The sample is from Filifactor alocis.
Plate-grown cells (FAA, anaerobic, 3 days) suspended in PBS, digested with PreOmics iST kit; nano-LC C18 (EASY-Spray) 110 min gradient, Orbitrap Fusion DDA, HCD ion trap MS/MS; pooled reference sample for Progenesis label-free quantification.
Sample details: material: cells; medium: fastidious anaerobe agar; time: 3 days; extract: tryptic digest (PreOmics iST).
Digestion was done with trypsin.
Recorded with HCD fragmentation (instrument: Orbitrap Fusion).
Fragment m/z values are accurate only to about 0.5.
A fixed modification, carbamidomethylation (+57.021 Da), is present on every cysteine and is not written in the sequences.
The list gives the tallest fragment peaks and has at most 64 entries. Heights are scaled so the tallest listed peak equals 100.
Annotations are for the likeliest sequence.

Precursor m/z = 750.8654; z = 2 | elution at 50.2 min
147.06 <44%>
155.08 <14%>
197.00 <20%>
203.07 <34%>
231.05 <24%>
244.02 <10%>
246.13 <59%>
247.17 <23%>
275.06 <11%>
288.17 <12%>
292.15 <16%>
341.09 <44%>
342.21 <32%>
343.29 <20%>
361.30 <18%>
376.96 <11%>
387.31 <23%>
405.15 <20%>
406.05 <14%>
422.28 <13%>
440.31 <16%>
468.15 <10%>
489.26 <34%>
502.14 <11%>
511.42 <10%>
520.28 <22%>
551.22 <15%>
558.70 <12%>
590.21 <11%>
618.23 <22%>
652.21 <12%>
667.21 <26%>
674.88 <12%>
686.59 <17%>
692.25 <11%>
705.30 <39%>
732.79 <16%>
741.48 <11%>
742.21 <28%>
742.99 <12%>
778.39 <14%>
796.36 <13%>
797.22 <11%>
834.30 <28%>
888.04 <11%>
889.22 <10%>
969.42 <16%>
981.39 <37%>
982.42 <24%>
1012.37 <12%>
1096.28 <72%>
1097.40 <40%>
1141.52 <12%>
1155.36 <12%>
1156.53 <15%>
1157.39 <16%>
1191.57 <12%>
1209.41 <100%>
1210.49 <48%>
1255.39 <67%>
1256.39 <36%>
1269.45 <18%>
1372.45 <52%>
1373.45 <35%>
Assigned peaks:
147.06 → y1 +K
246.13 → y2 +V
361.30 → y3 +D
489.26 → y5 +GA
618.23 → y6 +E
705.30 → y7 +S
834.30 → y8 +E
981.39 → y9 +F
1096.28 → y10 +D
1209.41 → y11 +I
1372.45 → y12 +Y
292.15 → b2 +KY
405.15 → b3 +I
520.28 → b4 +D
667.21 → b5 +F
796.36 → b6 +E
1012.37 → b8 +SE
1255.39 → b11 +GAD
1191.57 → y11-H2O
275.06 → b2-NH3
387.31 → b3-H2O
502.14 → b4-H2O
778.39 → b6-H2O
982.42 → y9 M+1
1097.40 → y10 M+1
1210.49 → y11 M+1
1256.39 → b11 M+1
1373.45 → y12 M+1
Call: KYIDFESEGADVK
Match confidence: very high, 99%
Formula: C67H101N15O24
Mass error: +1.2 ppm
Backbone bonds with an ion: 11 of 12
Source protein: Copper amine oxidase domain protein (HMPREF0389_01225, D6GSY8)
Observed mass: 1499.716 Da